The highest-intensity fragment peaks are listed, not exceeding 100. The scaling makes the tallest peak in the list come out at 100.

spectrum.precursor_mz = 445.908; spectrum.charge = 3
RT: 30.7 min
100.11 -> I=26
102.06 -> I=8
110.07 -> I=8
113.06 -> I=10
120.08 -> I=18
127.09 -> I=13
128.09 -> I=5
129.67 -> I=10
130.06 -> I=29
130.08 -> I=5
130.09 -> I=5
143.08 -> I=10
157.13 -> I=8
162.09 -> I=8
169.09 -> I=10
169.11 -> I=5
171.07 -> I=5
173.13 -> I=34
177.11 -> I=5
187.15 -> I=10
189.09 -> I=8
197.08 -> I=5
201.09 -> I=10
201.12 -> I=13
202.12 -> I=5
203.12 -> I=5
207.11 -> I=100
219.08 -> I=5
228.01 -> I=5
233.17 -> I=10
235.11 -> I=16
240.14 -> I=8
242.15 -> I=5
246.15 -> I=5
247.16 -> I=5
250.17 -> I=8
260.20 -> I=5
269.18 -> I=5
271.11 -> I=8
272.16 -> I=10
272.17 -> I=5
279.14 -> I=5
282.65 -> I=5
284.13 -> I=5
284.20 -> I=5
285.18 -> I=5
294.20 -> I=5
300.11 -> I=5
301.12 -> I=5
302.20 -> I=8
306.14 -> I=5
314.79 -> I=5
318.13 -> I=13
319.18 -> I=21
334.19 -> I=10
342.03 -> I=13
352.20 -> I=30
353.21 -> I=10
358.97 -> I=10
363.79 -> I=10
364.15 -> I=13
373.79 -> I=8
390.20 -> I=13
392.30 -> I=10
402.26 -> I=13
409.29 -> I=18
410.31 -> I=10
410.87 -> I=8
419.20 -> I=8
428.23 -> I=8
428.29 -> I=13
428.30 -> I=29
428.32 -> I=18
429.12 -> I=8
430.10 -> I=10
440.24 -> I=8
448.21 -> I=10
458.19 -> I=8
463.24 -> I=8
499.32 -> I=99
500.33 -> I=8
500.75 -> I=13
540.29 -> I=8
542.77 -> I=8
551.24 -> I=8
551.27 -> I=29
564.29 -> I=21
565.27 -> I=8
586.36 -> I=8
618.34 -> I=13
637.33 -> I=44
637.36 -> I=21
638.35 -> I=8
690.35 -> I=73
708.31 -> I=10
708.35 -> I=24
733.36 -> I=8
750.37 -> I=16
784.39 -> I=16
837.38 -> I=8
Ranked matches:
- TLHPDWSPAAIK 90%
Formula: C62H94N16O17
Monoisotopic mass: 1334.6983 Da
Matched intensity: 19%
Cleavages seen: 5 of 11
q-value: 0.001
Order not fixed by the main ion series: T1-H3, P4-D5, P8-A10, I11-K12
Interpreted peaks:
- imm. H, 110.07
- y1-NH3, 130.09
- a2, 187.15
- y5++, 250.17
- y2, 260.20
- b5++, 282.65
- b3-H2O, 334.19
- b3, 352.20
- b7++, 419.20
- prec-NH3+++, 440.24
- y5, 499.32
- b5, 564.29
- y6, 586.36
- b6, 750.37
- b7, 837.38

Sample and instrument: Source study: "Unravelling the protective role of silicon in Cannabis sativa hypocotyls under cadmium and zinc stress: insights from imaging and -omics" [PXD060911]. The sample derives from Cannabis sativa. Recorded for this sample: material: hypocotyl; treatment: cadmium + silicon. Protein digestion was performed with trypsin. Instrument = TripleTOF 6600; fragmentation = CID.